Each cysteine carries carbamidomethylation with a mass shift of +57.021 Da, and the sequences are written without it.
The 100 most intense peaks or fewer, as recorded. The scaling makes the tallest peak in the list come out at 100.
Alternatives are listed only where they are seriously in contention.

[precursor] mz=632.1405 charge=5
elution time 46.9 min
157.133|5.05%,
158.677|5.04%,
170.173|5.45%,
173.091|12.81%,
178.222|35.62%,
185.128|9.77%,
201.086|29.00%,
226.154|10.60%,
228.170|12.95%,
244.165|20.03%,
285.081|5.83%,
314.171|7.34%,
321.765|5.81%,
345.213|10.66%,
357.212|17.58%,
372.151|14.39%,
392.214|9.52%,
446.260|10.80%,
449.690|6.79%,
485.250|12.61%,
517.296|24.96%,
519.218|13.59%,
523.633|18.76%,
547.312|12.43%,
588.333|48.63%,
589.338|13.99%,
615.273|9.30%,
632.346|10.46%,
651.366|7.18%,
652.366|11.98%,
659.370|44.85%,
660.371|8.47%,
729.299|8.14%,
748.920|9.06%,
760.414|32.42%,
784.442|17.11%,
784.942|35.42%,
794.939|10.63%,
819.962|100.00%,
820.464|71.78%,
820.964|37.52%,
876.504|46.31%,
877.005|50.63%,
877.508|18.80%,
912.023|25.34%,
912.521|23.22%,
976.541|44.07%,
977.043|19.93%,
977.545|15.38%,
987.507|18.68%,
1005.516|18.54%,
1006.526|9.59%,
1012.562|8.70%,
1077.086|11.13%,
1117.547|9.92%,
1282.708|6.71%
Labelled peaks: 244.17 is y2, 345.21 is y3, 446.26 is y4, 517.30 is y5, 588.33 is y6, 659.37 is y7, 760.41 is y8, 1005.52 is y11, 228.17 is b2, 357.21 is b3, 748.92 is b13++, 784.44 is b14++, 819.96 is b15++, 876.50 is b16++, 912.02 is b17++, 976.54 is b18++, 651.37 is b18+++, 226.15 is y2-H2O, 987.51 is y11-H2O, 157.13 is int(AL-CO), 173.09 is int(TA), 185.13 is int(AL), 201.09 is int(AE), 314.17 is int(LAE), 589.34 is y6 isotope, 660.37 is y7 isotope, 820.46 is b15++ isotope, 820.96 is b15++ 2nd isotope, 877.01 is b16++ isotope, 877.51 is b16++ 2nd isotope, 912.52 is b17++ isotope, 977.04 is b18++ isotope, 977.55 is b18++ 2nd isotope, 1006.53 is y11 isotope
Possible sequences:
- VKEPKPSKLDLFNAALAEAESGTTAAATTPK - confident, 99%
Modified residues: none
Formula: C139H230N36O47
Theoretical neutral mass: 3155.6714 Da
Precursor error: -1.7 ppm
Cleavages seen: 16 of 30
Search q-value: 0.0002
From protein: Small ribosomal subunit protein bS16 (rpsP, A0QV37)
Position in protein: 95-125
Species: Mycolicibacterium smegmatis
Order not fixed by the main ion series: V1-K2, P4-N13, A19-E20, S21-T23, P30-K31

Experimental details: Source organism: Mycolicibacterium smegmatis. Sample conditions: material: cells; genotype: CarD-FLAG; treatment: anhydrotetracycline induction; dose: 1 ng/mL anhydrotetracycline; time: exponential phase (6 h); medium: Middlebrook 7H9 with 0.2% glycerol and 0.05% Tween 80; extract: anti-FLAG immunoprecipitation eluate. Digestion: trypsin. How were the spectra acquired? On Orbitrap Fusion Lumos, using HCD.